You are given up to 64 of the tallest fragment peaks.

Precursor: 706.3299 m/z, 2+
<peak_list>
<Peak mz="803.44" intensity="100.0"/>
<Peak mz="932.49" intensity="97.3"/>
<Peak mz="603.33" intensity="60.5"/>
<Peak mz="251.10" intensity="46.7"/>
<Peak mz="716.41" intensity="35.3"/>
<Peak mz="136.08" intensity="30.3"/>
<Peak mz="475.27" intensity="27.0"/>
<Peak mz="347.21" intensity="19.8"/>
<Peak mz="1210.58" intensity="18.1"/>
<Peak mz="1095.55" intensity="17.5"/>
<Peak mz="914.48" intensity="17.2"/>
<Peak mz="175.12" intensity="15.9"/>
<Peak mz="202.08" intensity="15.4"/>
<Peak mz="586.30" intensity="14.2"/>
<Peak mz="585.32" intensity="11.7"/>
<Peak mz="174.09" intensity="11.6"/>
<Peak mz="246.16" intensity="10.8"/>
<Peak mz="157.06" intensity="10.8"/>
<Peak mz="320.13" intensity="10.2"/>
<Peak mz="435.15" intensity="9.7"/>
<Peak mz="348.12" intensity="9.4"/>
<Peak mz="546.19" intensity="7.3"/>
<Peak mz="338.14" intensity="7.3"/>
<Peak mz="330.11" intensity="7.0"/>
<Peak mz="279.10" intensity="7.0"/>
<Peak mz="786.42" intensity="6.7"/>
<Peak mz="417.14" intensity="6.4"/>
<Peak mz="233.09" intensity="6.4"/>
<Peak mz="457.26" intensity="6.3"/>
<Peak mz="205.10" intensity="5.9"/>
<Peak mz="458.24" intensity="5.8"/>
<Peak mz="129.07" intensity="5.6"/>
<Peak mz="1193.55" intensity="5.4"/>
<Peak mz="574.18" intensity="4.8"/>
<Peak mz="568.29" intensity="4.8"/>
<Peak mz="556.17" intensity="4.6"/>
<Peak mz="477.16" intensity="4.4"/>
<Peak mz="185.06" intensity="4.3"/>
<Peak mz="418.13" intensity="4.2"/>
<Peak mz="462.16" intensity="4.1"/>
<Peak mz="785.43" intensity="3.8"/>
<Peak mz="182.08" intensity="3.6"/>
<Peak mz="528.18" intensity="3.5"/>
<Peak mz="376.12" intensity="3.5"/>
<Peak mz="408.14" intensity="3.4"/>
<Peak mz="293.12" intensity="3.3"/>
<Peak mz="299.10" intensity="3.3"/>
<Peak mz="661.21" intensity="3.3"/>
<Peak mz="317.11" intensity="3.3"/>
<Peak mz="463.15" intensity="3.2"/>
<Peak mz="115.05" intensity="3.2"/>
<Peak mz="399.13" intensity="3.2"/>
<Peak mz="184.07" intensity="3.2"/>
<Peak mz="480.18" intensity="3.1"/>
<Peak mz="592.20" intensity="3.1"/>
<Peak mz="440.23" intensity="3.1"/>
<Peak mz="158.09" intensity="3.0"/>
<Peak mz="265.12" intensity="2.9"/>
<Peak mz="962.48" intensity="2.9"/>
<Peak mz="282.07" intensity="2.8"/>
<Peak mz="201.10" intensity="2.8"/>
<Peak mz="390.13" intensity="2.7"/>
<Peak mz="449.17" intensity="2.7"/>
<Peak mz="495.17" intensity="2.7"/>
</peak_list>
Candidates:
- NSN[+0.9840]YESIQQTAR (prob. 99%)
Modified residues: deamidation on N3 | Calculated monoisotopic mass: 1410.6375 Da | Precursor error: +5.5 ppm | Bond coverage: 10 of 11 | Taxon: Homo sapiens | Residues the ladder does not order: N1-S2
Marked peaks: {"136.08": "immonium Y", "158.09": "y1-NH3", "174.09": "a2", "175.12": "y1", "184.07": "b2-H2O", "185.06": "b2-NH3", "202.08": "b2", "246.16": "y2", "251.10": "int(N[+0.9840]Y-CO)", "265.12": "int(YE-CO)", "279.10": "int(N[+0.9840]Y)", "293.12": "int(YE)", "299.10": "b3-H2O", "317.11": "b3", "347.21": "y3", "390.13": "int(N[+0.9840]YE-H2O)", "408.14": "int(N[+0.9840]YE)", "457.26": "y4-H2O", "458.24": "y4-NH3", "462.16": "b4-H2O", "463.15": "b4-NH3", "475.27": "y4", "480.18": "b4", "495.17": "int(SN[+0.9840]YE)", "585.32": "y5-H2O", "586.30": "y5-NH3", "603.33": "y5", "716.41": "y6", "785.43": "y7-H2O", "786.42": "y7-NH3", "803.44": "y7", "914.48": "y8-H2O", "932.49": "y8", "1095.55": "y9", "1193.55": "y10-NH3", "1210.58": "y10"}

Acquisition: The sample comes from Homo sapiens. Protease for the digest: trypsin. Fragment ions were generated by HCD.